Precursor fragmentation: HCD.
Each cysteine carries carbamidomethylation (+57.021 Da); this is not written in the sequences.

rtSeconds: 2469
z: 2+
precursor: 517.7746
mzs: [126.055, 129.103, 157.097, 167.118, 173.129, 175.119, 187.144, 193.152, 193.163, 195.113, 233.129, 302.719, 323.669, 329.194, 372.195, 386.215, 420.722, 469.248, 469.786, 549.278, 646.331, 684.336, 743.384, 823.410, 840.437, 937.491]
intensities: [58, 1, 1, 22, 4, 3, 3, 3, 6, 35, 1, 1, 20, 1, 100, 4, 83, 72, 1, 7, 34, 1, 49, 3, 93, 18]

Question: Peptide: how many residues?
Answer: 10 residues.

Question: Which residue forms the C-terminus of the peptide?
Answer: Arginine, R.

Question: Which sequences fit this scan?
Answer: PPPPPYGPGR
Confidence: near certain, 99%

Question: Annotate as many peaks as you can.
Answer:
y1: 175.119
y3: 329.194
y4: 386.215
y5: 549.278
y6: 646.331
y6++: 323.669
y7: 743.384
y7++: 372.195
y8: 840.437
y8++: 420.722
y9: 937.491
y9++: 469.248
b2: 195.113
y8-NH3: 823.410
a2: 167.118

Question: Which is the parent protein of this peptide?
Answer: Submaxillary gland androgen-regulated protein 3B (SMR3B, P02814), residues 49 to 58.

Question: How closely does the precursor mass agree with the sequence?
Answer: We calculate m/z 517.7745, so the error is +0.1 ppm.